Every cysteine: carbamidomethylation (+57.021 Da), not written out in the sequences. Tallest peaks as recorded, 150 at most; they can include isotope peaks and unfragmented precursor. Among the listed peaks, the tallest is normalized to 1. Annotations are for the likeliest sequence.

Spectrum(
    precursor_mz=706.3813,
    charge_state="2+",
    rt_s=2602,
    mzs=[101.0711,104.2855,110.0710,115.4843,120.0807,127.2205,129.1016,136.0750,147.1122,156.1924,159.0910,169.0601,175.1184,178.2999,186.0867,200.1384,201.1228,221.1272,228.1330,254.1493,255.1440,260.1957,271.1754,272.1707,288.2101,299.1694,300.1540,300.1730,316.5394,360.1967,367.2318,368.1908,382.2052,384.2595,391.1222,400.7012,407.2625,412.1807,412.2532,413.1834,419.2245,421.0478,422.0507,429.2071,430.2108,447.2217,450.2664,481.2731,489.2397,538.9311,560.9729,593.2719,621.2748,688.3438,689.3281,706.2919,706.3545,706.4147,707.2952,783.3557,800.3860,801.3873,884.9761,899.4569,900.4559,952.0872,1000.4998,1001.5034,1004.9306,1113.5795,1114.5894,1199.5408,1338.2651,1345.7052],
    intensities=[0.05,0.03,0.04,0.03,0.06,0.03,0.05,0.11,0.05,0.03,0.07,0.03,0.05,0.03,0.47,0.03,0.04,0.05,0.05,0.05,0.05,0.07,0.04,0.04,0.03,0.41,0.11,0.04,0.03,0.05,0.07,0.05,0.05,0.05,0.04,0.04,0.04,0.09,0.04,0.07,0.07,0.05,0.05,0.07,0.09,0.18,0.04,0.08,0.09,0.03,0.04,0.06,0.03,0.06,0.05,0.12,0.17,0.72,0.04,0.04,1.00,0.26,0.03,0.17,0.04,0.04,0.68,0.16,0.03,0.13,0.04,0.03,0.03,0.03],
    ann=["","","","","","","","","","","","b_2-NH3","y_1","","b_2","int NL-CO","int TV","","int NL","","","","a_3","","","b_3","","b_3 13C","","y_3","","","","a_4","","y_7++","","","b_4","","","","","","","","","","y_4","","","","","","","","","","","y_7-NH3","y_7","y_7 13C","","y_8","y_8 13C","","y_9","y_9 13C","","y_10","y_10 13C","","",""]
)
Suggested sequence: ANLITVPVDENAR - near certain, 99%
Mods: none; Calculated mass: 1410.7467 Da; Explained intensity: 52%; Bond coverage: 8 of 12; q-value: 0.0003; Source protein: Uncharacterized protein LOC116287358 isoform X1 (LOC116287358, A0A6P8H366); Neutral mass: 1410.748 Da

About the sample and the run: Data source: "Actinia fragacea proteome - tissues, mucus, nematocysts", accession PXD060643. Origin (species): Actinia fragacea. Proteolysis was carried out with trypsin. Acquisition was done on Q Exactive HF.